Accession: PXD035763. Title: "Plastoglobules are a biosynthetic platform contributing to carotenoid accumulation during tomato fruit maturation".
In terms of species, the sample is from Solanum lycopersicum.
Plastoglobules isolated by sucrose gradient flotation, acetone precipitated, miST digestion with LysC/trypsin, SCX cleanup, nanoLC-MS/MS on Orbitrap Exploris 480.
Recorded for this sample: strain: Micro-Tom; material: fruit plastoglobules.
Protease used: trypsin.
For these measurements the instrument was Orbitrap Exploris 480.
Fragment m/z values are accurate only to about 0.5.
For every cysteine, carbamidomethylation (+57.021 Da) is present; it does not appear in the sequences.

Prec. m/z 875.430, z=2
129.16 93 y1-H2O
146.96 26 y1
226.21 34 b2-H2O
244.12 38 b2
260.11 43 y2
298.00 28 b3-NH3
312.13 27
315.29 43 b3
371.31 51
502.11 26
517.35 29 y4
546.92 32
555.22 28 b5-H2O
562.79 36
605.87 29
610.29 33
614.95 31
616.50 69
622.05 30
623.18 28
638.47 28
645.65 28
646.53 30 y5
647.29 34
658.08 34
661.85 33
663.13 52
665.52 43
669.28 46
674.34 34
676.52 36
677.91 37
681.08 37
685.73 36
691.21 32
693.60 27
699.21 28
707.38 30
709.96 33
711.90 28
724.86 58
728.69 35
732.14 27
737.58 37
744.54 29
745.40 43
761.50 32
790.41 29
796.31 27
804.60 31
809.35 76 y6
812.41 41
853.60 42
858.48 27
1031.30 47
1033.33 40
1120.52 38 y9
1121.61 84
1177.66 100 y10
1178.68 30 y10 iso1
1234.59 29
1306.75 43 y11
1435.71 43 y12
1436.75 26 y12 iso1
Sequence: DKAEEGPVDYEKEIK
Confidence: 0.99
PTMs: none | Elemental formula: C76H120N18O29 | Intensity explained: 30% | Bond coverage: 10 of 14 | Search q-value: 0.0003 | Protein match: Abscisic stress-ripening protein 1 (ASR1, Q08655) | Location: 16-30 | Taxon: Solanum lycopersicum | Order taken from the database: D1-K2, P7-D9, K12-E13